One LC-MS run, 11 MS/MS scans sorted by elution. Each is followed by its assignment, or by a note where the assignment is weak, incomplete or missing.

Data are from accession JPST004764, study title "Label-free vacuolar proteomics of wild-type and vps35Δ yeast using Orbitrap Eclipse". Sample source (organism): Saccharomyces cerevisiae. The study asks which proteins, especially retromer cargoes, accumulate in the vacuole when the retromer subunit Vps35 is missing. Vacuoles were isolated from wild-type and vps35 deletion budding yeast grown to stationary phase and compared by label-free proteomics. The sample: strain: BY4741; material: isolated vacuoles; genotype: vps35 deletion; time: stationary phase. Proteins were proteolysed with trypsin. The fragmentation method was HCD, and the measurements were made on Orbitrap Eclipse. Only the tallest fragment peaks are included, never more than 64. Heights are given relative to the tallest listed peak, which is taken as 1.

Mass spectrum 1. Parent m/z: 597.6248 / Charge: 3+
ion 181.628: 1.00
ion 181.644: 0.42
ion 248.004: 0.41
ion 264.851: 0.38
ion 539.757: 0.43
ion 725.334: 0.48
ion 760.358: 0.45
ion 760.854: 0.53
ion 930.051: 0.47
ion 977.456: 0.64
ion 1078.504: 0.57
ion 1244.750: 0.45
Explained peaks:
  539.757 y9++
  760.358 y14++
  760.854 y14++ isotope
  977.456 y8+
  1078.504 y9+
Candidate sequences:
1. TGLAGNQATNGK[Carboxymethyl]TQTDR (unlikely)
Measured neutral mass: 1789.853 Da

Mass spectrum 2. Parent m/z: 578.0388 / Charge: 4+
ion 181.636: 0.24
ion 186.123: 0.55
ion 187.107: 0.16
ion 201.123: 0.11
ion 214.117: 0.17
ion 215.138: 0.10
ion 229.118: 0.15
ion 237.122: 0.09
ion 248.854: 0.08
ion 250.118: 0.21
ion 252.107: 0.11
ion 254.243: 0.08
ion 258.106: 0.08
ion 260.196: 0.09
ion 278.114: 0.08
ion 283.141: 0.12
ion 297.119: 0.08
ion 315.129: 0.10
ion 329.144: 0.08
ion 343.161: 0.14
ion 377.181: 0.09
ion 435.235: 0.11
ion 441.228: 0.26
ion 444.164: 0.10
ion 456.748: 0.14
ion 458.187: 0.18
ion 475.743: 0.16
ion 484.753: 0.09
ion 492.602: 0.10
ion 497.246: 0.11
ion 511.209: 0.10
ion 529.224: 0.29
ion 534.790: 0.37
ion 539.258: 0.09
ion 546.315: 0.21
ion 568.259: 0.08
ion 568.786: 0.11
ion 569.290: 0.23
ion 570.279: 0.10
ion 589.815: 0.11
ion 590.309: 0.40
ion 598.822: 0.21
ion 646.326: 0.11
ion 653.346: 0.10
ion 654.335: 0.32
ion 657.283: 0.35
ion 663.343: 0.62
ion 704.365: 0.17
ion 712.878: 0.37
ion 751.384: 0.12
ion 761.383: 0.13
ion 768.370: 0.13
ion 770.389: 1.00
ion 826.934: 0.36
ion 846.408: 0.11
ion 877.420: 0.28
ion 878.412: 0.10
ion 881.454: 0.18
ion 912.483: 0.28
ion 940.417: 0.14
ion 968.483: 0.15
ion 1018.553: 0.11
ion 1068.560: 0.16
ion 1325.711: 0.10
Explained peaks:
  186.123 a2+
  187.107 y1-NH3+
  201.123 internal VE-CO
  214.117 b2+
  229.118 internal VE
  258.106 internal EQ
  315.129 internal DAQ
  343.161 b3+
  456.748 y8++
  458.187 b4+
  511.209 b5-H2O+
  529.224 b5+
  534.790 y10++
  589.815 y11-H2O++
  590.309 y11-NH3++
  598.822 y11++
  654.335 y12-H2O++
  657.283 b6+
  663.343 y12++
  704.365 y13-NH3++
  712.878 y13++
  761.383 y14-H2O++
  770.389 y14++
  826.934 y15++
  912.483 y8+
Candidate sequences:
1. NVEDAQLDVEQGVGHTDKAVK[Carbamidomethyl] (possible)
2. NVEDAQLDVEQGVGHTDK[Carbamidomethyl]AVK (unlikely)
Measured neutral mass: 2308.126 Da

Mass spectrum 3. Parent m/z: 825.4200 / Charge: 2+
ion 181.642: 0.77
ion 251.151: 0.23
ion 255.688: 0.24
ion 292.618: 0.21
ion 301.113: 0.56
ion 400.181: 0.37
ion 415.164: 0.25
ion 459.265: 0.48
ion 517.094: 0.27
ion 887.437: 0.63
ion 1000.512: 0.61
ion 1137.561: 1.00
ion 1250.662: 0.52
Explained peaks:
  251.151 internal IH
  301.113 b3+
  400.181 b4+
  459.265 y4+
  887.437 y8+
  1000.512 y9+
  1137.561 y10+
  1250.662 y11+
Candidate sequences:
1. NDAVIHLANQDQGVR (probable)
Modifications: none | Matched intensity: 72% | Measured neutral mass: 1648.825 Da | Termini: one end was not made by the enzyme

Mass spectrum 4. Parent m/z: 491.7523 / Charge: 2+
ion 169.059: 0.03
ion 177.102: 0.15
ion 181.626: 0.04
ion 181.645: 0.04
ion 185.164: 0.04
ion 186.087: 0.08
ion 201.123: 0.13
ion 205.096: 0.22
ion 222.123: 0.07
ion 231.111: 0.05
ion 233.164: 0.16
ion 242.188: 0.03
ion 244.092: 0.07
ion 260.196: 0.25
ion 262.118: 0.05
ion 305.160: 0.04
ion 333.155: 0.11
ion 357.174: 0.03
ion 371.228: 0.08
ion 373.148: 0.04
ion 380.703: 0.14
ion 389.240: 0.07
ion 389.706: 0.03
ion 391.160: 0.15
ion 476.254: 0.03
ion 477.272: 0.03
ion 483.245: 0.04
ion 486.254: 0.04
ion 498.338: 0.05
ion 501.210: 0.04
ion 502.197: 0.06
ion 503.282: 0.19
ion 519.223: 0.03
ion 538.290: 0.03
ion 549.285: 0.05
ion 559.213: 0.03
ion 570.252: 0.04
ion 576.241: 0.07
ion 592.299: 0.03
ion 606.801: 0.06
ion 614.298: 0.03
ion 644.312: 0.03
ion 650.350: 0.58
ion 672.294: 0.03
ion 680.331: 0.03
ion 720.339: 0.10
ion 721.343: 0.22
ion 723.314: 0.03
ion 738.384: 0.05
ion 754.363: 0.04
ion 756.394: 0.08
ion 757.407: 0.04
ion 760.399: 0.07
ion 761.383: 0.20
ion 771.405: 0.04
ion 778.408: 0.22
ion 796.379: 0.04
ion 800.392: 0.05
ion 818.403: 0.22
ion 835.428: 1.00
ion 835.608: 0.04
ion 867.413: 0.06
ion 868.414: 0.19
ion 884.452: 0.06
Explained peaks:
  177.102 a2+
  186.087 internal GQ
  205.096 b2+
  242.188 y2-H2O+
  244.092 internal NE
  260.196 y2+
  262.118 internal FN
  305.160 a3+
  333.155 b3+
  357.174 internal NEI
  371.228 y3-H2O+
  373.148 internal FNE-H2O
  380.703 y6-H2O++
  389.240 y3+
  389.706 y6++
  391.160 internal FNE
  486.254 y4-NH3+
  503.282 y4+
  650.350 y5+
  723.314 b6+
  760.399 y6-H2O+
  761.383 y6-NH3+
  778.408 y6+
  818.403 y7-NH3+
  835.428 y7+
Candidate sequences:
1. FGQFNEIK (confident)
Modifications: none | Matched intensity: 64% | Measured neutral mass: 981.490 Da

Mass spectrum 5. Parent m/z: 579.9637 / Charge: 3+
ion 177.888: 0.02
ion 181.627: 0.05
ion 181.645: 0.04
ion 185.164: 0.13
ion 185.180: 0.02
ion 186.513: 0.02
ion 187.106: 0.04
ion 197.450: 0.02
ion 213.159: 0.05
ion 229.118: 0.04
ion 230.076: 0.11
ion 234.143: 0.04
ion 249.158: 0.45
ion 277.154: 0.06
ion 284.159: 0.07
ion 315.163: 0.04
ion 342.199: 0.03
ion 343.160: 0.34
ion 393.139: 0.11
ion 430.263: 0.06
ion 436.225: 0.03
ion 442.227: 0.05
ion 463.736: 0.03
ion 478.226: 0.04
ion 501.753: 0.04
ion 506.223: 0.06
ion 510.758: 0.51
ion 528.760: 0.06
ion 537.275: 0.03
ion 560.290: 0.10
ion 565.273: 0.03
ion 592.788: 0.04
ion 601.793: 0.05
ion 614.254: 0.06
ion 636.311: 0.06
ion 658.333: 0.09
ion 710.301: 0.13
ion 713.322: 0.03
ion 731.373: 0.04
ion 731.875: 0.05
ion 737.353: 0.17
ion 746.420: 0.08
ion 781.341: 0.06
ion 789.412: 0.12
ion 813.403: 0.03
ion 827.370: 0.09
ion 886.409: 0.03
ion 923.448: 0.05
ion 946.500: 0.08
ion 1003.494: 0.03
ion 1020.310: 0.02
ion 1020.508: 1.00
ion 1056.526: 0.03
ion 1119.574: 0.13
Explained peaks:
  185.164 internal IV-CO
  213.159 internal IV
  229.118 internal DI
  230.076 internal ND
  249.158 a2+
  277.154 b2+
  284.159 internal PK[Carboxymethyl]
  343.160 internal NDI
  393.139 internal YND
  436.225 y3+
  442.227 internal NDIV
  478.226 a4+
  501.753 y8-H2O++
  506.223 b4+
  510.758 y8++
  560.290 y9++
  565.273 y4+
  636.311 y5+
  731.373 y12++
  731.875 y12++ isotope
  737.353 y6+
  923.448 y7+
  1003.494 y8-NH3+
  1020.508 y8+
  1119.574 y9+
Candidate sequences:
1. LYNDIVPK[Carboxymethyl]TAENFR (likely)
Measured neutral mass: 1736.869 Da

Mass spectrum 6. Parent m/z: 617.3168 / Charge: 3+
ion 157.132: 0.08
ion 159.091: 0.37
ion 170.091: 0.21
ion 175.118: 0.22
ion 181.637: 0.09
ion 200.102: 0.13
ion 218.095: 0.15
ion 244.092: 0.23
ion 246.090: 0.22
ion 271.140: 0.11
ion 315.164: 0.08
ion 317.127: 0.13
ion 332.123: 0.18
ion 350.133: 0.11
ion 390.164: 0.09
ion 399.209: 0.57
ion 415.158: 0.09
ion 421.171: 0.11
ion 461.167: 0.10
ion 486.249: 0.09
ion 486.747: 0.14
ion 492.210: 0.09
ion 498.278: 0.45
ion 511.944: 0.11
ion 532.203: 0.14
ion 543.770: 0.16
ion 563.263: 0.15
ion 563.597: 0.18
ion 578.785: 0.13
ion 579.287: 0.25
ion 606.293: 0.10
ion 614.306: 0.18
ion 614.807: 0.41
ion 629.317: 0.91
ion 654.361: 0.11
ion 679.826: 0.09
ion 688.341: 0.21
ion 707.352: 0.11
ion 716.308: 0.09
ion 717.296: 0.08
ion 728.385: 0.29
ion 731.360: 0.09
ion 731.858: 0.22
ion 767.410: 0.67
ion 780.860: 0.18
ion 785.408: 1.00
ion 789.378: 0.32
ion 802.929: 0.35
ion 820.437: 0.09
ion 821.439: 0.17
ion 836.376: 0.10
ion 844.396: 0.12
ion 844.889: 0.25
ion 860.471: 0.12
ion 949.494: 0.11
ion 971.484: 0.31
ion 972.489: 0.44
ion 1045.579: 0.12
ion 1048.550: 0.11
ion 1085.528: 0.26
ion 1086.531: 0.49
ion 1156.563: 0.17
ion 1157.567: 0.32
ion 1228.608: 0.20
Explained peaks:
  218.095 a2+
  246.090 b2+
  317.127 b3+
  511.944 y13+++
  654.361 y11++
  767.410 y13++
  802.929 y14++
  860.471 y8+
  1045.579 y9+
Candidate sequences:
1. NMAPEYVK[Carbamidomethyl]AAETLVEK (unlikely)
Measured neutral mass: 1848.929 Da

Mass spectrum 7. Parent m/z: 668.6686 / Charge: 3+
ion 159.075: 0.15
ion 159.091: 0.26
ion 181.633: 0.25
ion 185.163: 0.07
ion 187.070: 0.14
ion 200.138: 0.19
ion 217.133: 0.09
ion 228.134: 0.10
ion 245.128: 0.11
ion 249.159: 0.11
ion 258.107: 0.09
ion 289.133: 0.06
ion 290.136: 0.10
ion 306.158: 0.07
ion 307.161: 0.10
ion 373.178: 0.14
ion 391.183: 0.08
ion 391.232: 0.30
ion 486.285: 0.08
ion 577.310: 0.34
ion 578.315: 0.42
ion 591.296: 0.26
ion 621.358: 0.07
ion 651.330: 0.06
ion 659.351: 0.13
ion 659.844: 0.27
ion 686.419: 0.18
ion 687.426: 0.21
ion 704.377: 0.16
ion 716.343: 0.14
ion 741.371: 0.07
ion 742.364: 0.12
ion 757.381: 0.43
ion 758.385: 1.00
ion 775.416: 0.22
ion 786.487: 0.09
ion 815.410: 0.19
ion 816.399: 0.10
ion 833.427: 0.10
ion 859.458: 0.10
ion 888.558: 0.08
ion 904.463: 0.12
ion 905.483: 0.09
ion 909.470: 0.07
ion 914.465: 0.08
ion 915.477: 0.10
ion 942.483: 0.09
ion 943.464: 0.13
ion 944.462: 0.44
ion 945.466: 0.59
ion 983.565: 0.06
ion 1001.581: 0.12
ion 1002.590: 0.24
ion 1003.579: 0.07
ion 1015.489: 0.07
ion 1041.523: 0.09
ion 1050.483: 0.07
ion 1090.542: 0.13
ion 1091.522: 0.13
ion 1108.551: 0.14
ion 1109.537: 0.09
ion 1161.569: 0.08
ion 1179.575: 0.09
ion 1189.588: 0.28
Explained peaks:
  159.075 a2+
  187.070 b2+
  258.107 b3+
  373.178 y3-H2O+
  391.183 y3+
  591.296 y5+
  704.377 y6+
  716.343 b7+
  742.364 b15-NH3++
  758.385 y7-NH3+
  775.416 y7+
  815.410 b8+
  904.463 y8+
  909.470 y17++
  914.465 b9+
  1015.489 y9-H2O+
  1090.542 y10+
  1189.588 y11+
Candidate sequences:
1. DAAAMK[Carbamidomethyl]AVVGEEALSIEDK (likely)
2. DAAAM[Carbamidomethyl]KAVVGEEALSIEDK (unlikely)
Measured neutral mass: 2002.984 Da

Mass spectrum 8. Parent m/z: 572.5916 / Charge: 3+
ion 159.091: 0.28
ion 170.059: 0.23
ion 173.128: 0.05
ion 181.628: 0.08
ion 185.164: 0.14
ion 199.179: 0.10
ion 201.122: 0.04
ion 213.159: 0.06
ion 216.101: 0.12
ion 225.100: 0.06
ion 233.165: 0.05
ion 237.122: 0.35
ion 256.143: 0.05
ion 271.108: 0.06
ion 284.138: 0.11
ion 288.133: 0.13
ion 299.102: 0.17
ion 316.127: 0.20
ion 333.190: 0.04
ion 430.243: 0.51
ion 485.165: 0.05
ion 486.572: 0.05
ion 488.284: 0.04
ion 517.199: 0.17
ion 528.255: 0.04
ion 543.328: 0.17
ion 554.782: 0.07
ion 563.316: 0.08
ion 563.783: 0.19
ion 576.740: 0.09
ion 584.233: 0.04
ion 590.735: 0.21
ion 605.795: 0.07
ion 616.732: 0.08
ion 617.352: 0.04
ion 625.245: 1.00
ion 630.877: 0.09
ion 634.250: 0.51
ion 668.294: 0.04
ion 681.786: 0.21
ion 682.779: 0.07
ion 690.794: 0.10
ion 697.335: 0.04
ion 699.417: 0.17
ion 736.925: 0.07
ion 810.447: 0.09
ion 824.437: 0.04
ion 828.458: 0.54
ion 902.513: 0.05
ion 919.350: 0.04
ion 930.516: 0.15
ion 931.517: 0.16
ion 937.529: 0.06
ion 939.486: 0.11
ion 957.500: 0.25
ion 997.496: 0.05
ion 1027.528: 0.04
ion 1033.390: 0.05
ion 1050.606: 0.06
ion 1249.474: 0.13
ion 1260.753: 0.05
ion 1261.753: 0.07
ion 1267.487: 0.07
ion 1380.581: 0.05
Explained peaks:
  237.122 y2+
  517.199 b9++
  590.735 b10++
  625.245 b11-H2O++
  634.250 b11++
  681.786 b12-H2O++
  690.794 b12++
  919.350 b8+
  1033.390 b9+
  1249.474 b11-H2O+
  1267.487 b11+
  1380.581 b12+
Candidate sequences:
1. DVHDGHEENFSIVFA (likely)
Measured neutral mass: 1714.753 Da

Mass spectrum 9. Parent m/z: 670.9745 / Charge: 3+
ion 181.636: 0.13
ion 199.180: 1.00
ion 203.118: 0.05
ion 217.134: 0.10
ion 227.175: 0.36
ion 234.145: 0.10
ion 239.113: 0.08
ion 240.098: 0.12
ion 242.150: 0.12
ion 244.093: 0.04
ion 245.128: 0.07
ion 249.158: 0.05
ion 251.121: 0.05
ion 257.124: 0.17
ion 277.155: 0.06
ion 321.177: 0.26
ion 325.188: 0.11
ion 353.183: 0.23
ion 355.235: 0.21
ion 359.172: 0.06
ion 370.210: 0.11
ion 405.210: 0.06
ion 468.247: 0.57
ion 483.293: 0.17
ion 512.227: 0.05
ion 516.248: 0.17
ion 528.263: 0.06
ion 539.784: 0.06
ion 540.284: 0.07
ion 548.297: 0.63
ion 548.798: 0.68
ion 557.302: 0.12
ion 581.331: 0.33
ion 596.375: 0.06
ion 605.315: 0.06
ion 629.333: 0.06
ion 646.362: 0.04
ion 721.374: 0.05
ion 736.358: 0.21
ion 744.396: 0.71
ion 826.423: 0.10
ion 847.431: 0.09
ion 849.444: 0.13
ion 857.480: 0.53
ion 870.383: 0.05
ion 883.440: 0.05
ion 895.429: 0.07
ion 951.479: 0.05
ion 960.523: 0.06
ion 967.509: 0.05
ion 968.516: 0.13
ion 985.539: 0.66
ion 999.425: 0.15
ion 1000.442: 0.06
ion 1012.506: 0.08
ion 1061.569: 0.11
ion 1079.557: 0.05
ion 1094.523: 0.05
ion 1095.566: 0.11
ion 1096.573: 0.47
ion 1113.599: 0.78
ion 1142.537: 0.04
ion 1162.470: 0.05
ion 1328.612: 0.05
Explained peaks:
  512.227 b4+
  605.315 y5+
  736.358 y6+
  849.444 y7+
  870.383 b8+
  999.425 b9+
  1012.506 y8+
  1162.470 b10+
Candidate sequences:
1. NHM[Oxidation]IETGAEYIMELTDK (likely)
Measured neutral mass: 2009.902 Da

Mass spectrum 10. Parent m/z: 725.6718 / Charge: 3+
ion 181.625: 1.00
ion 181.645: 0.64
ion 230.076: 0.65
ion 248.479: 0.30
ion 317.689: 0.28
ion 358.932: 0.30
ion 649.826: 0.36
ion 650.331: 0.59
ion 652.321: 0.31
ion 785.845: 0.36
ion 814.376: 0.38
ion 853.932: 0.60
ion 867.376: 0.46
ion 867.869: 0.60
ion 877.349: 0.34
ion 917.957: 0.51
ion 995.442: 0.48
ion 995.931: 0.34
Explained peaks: none made
Candidate sequences: unidentified
Measured neutral mass: 2173.994 Da

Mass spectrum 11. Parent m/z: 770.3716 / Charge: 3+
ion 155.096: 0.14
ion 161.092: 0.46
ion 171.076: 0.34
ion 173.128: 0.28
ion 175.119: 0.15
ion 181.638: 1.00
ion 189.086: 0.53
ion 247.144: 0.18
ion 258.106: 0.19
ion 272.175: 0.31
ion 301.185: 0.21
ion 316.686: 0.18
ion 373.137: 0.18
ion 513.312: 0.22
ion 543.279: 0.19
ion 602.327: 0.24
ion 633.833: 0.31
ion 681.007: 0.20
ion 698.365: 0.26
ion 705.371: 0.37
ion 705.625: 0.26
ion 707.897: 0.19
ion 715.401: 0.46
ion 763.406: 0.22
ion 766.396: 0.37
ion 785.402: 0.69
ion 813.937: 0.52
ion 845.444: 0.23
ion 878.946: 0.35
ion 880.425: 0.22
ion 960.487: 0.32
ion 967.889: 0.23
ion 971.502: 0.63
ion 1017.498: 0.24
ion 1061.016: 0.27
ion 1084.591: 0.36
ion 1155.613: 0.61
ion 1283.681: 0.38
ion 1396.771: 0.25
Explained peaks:
  161.092 a2+
  171.076 b2-H2O+
  189.086 b2+
  258.106 b3-H2O+
  373.137 b4-H2O+
  633.833 y11-NH3++
  698.365 y6+
  763.406 y13++
  785.402 y7+
  813.937 y14++
  971.502 y8+
  1017.498 y17++
  1061.016 y18++
  1084.591 y9+
  1155.613 y10+
  1283.681 y11+
  1396.771 y12+
Candidate sequences:
1. STSDYETELQALK[Carboxymethyl]SYTSTVK (likely)
Measured neutral mass: 2308.093 Da